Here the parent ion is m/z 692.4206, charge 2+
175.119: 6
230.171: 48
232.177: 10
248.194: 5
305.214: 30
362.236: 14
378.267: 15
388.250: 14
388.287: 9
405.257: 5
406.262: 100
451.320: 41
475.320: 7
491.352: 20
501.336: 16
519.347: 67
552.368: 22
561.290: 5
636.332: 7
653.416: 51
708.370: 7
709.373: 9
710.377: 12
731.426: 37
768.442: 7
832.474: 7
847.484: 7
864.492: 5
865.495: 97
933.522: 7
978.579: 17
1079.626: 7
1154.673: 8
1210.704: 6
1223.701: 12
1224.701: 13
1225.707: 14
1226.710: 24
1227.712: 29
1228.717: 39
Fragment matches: y1 +K[+304.2071] at 451.320, y2 +T at 552.368, y3 +T at 653.416, y4 +D at 768.442, y5 +P at 865.495, y6 +L at 978.579, b1 +[+304.2071]-T at 406.262, b2 +L at 519.347, b4 +PD at 731.426, b5 +T at 832.474, b6 +T at 933.522, y5-H2O at 847.484, b2-H2O at 501.336, a1 at 378.267, a2 at 491.352, whole tag at 305.214
Call: [+304.2071]-TLPDTTK[+304.2071]
Reliability: 0.99
Elemental formula: C49[13C]14H108N10[15N]4O19; Bond coverage: 6 of 6; Observed mass: 1382.827 Da; Stretches of unproven order: none

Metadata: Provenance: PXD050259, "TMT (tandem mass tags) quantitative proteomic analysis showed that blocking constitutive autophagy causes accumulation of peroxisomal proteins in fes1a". The specimen is from Arabidopsis thaliana. The sample: material: seedlings; medium: MS solid medium. The enzyme used for digestion was trypsin. The instrument was Q Exactive HF, and the fragmentation method was HCD.